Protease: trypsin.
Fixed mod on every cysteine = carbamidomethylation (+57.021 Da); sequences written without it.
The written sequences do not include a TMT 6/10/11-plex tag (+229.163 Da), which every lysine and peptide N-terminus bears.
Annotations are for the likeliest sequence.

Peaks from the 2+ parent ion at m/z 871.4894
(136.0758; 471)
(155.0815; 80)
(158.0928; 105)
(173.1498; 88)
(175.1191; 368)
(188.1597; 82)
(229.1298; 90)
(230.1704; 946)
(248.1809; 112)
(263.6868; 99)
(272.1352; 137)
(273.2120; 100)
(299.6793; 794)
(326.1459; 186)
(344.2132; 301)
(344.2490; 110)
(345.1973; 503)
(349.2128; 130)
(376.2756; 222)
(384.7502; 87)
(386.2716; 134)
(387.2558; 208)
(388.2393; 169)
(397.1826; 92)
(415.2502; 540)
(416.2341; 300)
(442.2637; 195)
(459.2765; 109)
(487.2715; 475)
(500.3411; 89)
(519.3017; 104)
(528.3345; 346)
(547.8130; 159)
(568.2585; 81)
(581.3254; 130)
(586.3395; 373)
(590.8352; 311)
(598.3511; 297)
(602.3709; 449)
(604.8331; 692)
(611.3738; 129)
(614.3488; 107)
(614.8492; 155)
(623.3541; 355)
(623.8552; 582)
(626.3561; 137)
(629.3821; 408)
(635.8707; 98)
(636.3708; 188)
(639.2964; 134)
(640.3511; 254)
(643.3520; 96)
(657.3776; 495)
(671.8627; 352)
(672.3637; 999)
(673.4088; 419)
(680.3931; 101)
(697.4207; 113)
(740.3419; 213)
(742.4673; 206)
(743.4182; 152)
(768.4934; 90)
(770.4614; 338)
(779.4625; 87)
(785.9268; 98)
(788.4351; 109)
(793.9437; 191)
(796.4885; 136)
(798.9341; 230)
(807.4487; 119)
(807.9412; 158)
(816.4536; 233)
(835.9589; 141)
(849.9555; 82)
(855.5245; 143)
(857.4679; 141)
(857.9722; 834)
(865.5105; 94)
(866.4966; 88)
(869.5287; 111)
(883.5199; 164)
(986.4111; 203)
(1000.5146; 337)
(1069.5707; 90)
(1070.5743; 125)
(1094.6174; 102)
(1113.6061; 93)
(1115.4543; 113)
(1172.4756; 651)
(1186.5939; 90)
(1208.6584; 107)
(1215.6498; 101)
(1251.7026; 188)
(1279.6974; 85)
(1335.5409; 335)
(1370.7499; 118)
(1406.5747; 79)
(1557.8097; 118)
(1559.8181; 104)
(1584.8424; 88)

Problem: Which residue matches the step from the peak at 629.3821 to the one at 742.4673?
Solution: The residue matching the gap of 113.0852 is leucine or isoleucine (L/I), residue mass 113.0841.

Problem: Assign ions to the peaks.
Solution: 230.1704 is cleaved tag, 344.2132 is b1+, 376.2756 is y1+, 387.2558 is a2+, 415.2502 is b2+, 500.3411 is a3+, 528.3345 is b3+, 602.3709 is y3+, 611.3738 is b4-H2O+, 629.3821 is b4+, 673.4088 is y4+, 742.4673 is b5+, 788.4351 is y5+, 1000.5146 is y7+, 1069.5707 is b8+, 1113.6061 is y8+

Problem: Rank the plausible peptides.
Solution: NAITLPDDAPEK
Probability correct: 99%

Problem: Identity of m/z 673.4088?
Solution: Ion y4+ is the peak at m/z 673.4088: the last 4 residues (APEK), charge 1+.